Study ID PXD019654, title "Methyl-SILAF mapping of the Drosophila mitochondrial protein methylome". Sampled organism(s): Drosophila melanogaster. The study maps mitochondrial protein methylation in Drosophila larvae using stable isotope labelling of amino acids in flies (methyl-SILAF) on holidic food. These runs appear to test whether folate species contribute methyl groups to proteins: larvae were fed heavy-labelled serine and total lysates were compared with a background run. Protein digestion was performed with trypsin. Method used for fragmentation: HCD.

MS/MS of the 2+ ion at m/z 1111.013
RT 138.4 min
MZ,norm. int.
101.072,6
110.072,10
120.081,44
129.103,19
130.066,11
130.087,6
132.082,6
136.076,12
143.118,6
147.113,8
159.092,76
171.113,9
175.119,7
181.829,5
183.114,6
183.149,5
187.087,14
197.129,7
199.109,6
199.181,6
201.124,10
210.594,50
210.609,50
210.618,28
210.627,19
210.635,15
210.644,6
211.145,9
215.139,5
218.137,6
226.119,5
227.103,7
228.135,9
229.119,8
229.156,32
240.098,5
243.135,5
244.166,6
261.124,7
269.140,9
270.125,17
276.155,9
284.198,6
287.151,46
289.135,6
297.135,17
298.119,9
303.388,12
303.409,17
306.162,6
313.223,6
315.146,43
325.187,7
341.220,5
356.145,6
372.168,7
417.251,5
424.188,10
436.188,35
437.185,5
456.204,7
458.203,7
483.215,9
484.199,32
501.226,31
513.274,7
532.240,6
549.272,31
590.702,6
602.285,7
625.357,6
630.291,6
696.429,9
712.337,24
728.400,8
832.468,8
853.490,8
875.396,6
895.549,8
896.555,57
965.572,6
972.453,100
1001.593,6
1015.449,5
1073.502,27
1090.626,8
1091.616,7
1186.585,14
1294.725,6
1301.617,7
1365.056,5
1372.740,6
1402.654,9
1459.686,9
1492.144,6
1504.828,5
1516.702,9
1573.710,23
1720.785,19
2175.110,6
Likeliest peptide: QWWFGGGTDLTPYYLC(+57.02)EK 99%
Molecular formula: C105H141N23O29S; Bond coverage: 15 of 17; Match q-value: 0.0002; Source protein: Oxygen-dependent coproporphyrinogen-III oxidase (Coprox, Q9V3D2); Protein positions: 211-228; Protein's organism: Drosophila melanogaster; Order not shown by the fragments: Q1-W2, F4-G5
Annotated peaks:
a1+ 101.07
imm F 120.08
y1-H2O+ 129.10
y1-NH3+ 130.09
imm Y 136.08
y1+ 147.11
imm W 159.09
internal TP-CO 171.11
internal LT-H2O 197.13
internal TP 199.11
internal DL-CO 201.12
internal LT 215.14
internal DL 229.12
internal PY 261.12
y2+ 276.16
a2+ 287.15
b2-H2O+ 297.14
b2-NH3+ 298.12
b2+ 315.15
internal PYY 424.19
y3+ 436.19
internal YLC(+57.02) 437.19
b3-H2O+ 483.22
b3-NH3+ 484.20
b3+ 501.23
y4-NH3+ 532.24
y4+ 549.27
b4-H2O+ 630.29
y5+ 712.34
y6+ 875.40
y7+ 972.45
y8+ 1073.50
y9+ 1186.59
y10+ 1301.62
y11+ 1402.65
y12+ 1459.69
y13+ 1516.70
y15+ 1720.79